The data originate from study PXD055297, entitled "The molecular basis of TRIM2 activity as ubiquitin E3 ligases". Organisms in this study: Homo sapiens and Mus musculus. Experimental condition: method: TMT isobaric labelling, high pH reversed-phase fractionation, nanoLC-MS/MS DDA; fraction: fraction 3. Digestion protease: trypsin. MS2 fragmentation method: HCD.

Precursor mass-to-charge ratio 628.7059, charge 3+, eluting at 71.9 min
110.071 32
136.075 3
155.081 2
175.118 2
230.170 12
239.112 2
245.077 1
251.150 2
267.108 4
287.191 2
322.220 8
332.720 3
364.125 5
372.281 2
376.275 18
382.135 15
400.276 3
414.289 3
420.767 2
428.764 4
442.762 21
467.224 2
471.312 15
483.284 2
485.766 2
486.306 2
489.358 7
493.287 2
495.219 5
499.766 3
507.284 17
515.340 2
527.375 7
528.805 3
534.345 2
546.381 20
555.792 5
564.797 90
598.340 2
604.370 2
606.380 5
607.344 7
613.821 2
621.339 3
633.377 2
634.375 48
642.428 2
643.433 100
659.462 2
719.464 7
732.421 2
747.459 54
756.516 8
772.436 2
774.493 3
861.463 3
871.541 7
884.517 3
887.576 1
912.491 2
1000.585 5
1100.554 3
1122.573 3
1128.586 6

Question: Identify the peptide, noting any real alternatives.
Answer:
1. [+229.1629]-GLAYLHEDIPGLK[+229.1629], probability 0.99

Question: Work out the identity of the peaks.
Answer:
H immonium: 110.071
Y immonium: 136.075
int(PG): 155.081
intact tag: 230.170
int(HE-CO): 239.112
int(ED): 245.077
int(LH): 251.150
int(HE): 267.108
b1: 287.191
y4 2+: 322.220
int(HED-H2O): 364.125
a2: 372.281
y1: 376.275
int(HED): 382.135
b2: 400.276
b6 2+: 442.762
b3: 471.312
y2: 489.358
int(LHED): 495.219
b7 2+: 507.284
y3: 546.381
b8-H2O 2+: 555.792
b8 2+: 564.797
a4: 606.380
b9 2+: 621.339
b4: 634.375
y4: 643.433
a5: 719.464
b5: 747.459
y5: 756.516
y6: 871.541
b6: 884.517
y7: 1000.585
b8: 1128.586

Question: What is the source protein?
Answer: Activin receptor type-2A (ACVR2A, P27037, Homo sapiens), residues 299 to 311; it is shared, with other genes numbering 1.

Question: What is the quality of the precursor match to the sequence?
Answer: Theoretical m/z = 628.7047, thus error = +1.9 ppm.

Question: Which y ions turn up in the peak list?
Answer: y1, y2, y3, y4, y5, y6 and y7.

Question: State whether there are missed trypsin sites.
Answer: No site was missed.